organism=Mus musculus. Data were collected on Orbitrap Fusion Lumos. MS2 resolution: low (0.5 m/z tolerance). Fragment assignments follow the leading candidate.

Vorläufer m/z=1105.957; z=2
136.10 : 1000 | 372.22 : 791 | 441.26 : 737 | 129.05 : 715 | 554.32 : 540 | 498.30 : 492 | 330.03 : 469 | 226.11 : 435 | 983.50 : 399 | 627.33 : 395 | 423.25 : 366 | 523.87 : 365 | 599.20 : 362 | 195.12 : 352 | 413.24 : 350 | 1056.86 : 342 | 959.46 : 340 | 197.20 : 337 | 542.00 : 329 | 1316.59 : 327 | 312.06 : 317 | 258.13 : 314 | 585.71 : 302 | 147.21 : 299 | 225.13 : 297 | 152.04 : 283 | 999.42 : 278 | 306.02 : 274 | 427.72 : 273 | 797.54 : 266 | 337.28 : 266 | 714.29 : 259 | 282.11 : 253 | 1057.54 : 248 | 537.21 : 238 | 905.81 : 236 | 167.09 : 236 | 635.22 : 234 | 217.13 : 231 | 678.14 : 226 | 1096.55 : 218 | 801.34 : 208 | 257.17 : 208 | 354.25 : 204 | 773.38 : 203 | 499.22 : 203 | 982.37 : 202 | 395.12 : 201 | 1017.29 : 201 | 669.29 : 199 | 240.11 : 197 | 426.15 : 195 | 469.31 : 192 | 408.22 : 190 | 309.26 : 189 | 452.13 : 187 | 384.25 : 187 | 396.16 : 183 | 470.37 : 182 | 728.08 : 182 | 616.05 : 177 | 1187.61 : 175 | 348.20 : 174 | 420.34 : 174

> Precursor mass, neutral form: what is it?
It is 2209.899 Da, since (m/z − 1.00728) × 2 gives that value.

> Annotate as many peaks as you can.
147.21: y1 +K, 372.22: y3 +PQ, 217.13: b2 +SE, 441.26: b4 +SH, 498.30: b5 +G, 627.33: b6 +E, 714.29: b7 +S, 801.34: b8 +S, 1187.61: b12, 1316.59: b13 +E, 257.17: y2-H2O, 354.25: y3-H2O, 554.32: y5-H3PO4, 797.54: y7-H3PO4, 983.50: y9-H3PO4, 1096.55: y10-H3PO4, 423.25: b4-H2O, 999.42: b10-H2O, 413.24: a4, 773.38: a8, 1056.86: prec-H3PO4(2+), 499.22: b5 iso1

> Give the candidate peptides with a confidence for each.
SESHGESSSELGEQDLS(+79.97)PQK
Probability correct: 0.99
Also possible: -

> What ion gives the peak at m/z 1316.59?
m/z 1316.59: b13, the first 13 residues (SESHGESSSELGE), charge 1+.

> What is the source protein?
NAC-alpha domain-containing protein 1 (Nacad, Q5SWP3), residues 1313 to 1332.